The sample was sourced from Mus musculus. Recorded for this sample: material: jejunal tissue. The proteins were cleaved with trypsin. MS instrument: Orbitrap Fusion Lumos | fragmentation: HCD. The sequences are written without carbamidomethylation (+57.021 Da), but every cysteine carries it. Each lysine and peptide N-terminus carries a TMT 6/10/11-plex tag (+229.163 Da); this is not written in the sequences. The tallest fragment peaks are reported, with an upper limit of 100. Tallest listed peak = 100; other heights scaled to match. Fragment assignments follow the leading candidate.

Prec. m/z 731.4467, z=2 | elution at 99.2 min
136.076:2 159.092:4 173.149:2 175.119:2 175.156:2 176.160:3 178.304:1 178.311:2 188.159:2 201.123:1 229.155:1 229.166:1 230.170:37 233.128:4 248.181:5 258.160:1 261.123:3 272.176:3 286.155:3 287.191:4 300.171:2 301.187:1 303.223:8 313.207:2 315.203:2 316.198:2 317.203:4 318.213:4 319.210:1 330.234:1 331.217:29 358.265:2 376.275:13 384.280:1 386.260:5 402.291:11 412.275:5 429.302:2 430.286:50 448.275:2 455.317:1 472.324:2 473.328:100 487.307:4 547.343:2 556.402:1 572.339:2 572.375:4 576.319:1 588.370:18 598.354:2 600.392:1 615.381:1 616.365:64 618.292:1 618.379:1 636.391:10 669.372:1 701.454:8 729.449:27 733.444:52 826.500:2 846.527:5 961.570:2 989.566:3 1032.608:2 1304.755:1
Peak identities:
y1: 376.275
y2: 473.328
y3: 636.391
y4: 733.444
y5: 846.527
y6: 1032.608
b1: 331.217
b2: 430.286
b3: 616.365
b4: 729.449
b5: 826.500
b6: 989.566
y1-H2O: 358.265
y2-H2O: 455.317
y3-H2O: 618.379
b2-H2O: 412.275
b3-H2O: 598.354
a1: 303.223
a2: 402.291
a3: 588.370
a4: 701.454
a6: 961.570
internal-PY-CO: 233.128
internal-VW-CO: 258.160
internal-PY: 261.123
internal-WI-CO: 272.176
internal-VW: 286.155
internal-WI: 300.171
immonium Y: 136.076
immonium W: 159.092
tag ion: 230.170
Potential peptides:
* TVWIPYPK - 99%
Mods: only the fixed ones; Formula: C67[13C]8H114N12[15N]2O15; Calculated monoisotopic mass: 1460.8797 Da; Precursor error: -0.6 ppm; Explained intensity: 86%; Taxon: Mus musculus; Observed mass: 1460.879 Da